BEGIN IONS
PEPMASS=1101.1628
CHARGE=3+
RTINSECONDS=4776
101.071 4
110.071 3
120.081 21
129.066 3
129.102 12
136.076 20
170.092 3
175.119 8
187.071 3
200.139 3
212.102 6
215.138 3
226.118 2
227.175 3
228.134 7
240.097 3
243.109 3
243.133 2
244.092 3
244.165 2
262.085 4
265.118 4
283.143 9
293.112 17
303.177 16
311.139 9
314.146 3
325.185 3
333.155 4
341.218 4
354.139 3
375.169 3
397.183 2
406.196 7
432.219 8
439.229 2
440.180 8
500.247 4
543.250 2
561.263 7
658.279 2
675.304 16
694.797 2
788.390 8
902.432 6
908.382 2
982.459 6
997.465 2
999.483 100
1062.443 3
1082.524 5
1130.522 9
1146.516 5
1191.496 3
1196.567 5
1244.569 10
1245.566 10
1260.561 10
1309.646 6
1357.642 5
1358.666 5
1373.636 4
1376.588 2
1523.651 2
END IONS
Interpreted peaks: 101.071 = Imm-Q; 120.081 = Imm-F; 136.076 = Imm-Y; 175.119 = y(1); 187.071 = b(2); 200.139 = int LN-CO; 212.102 = int PN; 215.138 = int EI-CO; 227.175 = int IL; 228.134 = int LN; 243.133 = int EI; 244.092 = int Q[Deamidated]N; 262.085 = int NM[Oxidation]; 265.118 = int YE-CO; 283.143 = int FY-CO; 293.112 = int YE; 303.177 = y(2); 311.139 = int FY; 325.185 = int PNL; 333.155 = int NAF; 341.218 = int ILN; 375.169 = int LNM[Oxidation]; 406.196 = int YEI; 432.219 = y(3); 439.229 = int PNLN; 440.180 = int FYE; 500.247 = y(8)++; 543.250 = y(4)-H2O; 561.263 = y(4); 658.279 = y(5)-NH3; 675.304 = y(5); 788.390 = y(6); 902.432 = y(7); 908.382 = b(15)++; 982.459 = y(8)-NH3; 999.483 = y(8); 1062.443 = b(9); 1082.524 = y(9)-CH4SO; 1146.516 = y(9); 1191.496 = b(10); 1196.567 = y(10)-CH4SO; 1260.561 = y(10); 1309.646 = y(11)-CH4SO; 1373.636 = y(11); 1376.588 = b(12); 1523.651 = b(13)
Possible peptides:
1. ADNNFN[Deamidated]KEQQ[Deamidated]NAFYEILNM[Oxidation]PNLNEEQR: unlikely, 20%
2. ADNN[Deamidated]FNKEQQ[Deamidated]NAFYEILNM[Oxidation]PNLNEEQR: unlikely, 20%
3. ADN[Deamidated]NFNKEQQ[Deamidated]NAFYEILNM[Oxidation]PNLNEEQR: unlikely, 15%
4. ADNNFNKEQ[Deamidated]Q[Deamidated]NAFYEILNM[Oxidation]PNLNEEQR: unlikely, 5%
5. another sequence or form: possible, 40%
Measured neutral mass: 3300.467 Da

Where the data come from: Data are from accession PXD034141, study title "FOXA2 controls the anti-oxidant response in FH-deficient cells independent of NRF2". The biological material was derived from Mus musculus. The sample: strain: Fh1-/- clone 1 cell line; material: cells; genotype: Fh1 knockout; treatment: normal IgG pull-down; time: 48 hours culture; extract: RIME immunoprecipitation, on-bead tryptic digest. Protease: trypsin. Tandem mass spectra were obtained on Q Exactive HF by means of HCD fragmentation.